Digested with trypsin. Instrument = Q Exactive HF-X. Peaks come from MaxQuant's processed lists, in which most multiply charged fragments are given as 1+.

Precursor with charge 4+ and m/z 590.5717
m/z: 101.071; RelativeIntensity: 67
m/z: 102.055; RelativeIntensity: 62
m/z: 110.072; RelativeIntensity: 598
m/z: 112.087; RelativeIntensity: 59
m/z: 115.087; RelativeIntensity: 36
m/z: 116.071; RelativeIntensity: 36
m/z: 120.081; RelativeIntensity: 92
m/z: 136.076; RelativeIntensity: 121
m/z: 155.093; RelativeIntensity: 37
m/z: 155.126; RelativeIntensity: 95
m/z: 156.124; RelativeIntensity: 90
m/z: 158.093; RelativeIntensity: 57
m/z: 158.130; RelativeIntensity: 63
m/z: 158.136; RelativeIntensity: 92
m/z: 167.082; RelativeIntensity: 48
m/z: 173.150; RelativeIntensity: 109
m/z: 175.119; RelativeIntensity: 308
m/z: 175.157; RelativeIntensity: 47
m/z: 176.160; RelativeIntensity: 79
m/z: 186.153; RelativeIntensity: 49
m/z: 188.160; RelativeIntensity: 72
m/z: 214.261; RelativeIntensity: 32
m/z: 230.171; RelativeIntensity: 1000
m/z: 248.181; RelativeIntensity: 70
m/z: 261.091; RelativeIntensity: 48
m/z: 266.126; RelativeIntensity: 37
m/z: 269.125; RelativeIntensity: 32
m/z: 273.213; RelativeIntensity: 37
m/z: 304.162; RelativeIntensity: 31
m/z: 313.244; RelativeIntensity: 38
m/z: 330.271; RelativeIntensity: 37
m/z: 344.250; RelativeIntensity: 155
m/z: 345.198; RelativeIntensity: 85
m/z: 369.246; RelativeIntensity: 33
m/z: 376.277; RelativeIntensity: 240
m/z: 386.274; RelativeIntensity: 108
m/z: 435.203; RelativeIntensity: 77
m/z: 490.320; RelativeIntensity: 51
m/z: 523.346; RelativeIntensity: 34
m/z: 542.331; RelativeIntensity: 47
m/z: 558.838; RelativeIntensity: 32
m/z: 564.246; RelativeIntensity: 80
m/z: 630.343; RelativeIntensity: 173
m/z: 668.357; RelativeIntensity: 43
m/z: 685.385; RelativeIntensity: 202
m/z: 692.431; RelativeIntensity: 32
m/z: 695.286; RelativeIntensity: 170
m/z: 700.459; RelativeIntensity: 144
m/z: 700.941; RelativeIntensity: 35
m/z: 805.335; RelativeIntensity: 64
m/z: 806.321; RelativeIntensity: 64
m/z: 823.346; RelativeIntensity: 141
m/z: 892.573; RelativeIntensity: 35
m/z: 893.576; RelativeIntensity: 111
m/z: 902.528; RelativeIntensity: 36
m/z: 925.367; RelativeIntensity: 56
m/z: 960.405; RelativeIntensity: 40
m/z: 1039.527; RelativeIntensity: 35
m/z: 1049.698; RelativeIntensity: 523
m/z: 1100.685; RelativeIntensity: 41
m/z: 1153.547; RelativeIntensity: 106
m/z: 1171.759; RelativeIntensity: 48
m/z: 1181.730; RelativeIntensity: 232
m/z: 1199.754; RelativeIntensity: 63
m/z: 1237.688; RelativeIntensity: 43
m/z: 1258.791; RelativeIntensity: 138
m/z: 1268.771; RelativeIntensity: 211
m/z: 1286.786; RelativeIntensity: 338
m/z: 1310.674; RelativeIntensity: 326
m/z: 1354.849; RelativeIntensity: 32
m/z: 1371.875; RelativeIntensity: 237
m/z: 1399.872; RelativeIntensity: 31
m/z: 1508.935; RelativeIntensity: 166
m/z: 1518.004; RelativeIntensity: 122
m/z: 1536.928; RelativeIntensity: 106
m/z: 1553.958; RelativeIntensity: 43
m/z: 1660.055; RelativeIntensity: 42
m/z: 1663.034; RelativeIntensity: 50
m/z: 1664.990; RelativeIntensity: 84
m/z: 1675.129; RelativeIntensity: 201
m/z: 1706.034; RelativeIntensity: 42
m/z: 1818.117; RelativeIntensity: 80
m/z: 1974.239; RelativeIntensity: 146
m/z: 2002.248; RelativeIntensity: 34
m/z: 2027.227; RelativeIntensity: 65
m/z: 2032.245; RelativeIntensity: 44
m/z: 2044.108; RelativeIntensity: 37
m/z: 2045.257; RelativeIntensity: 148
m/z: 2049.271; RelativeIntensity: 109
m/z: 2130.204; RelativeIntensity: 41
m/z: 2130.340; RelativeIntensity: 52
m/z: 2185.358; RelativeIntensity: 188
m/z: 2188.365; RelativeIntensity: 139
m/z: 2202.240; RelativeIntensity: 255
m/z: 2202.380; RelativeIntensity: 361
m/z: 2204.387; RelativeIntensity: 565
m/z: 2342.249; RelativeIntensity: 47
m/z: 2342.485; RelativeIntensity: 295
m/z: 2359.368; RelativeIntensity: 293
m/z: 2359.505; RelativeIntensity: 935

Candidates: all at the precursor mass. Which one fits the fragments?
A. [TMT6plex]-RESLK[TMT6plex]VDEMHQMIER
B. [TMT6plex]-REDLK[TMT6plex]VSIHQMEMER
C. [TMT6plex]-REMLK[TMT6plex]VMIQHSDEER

B, which is [TMT6plex]-REDLK[TMT6plex]VSIHQMEMER.

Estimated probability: 99%
Ions assigned:
imm. Q 101.071
imm. E 102.055
imm. H 110.072
imm. R-NH3 112.087
y1-NH3 158.093
y1 175.119
intact tag 230.171
y2 304.162
b1 386.274
y3 435.203
b5-NH3(2+) 542.331
y4 564.246
b3 630.343
y5 695.286
y6-H2O 805.335
y6-NH3 806.321
y6 823.346
y7 960.405
b5 1100.685
a6 1171.759
b6 1199.754
a7 1258.791
b7-H2O 1268.771
b7 1286.786
a8 1371.875
b8 1399.872
a9 1508.935
b9 1536.928
b10 1664.990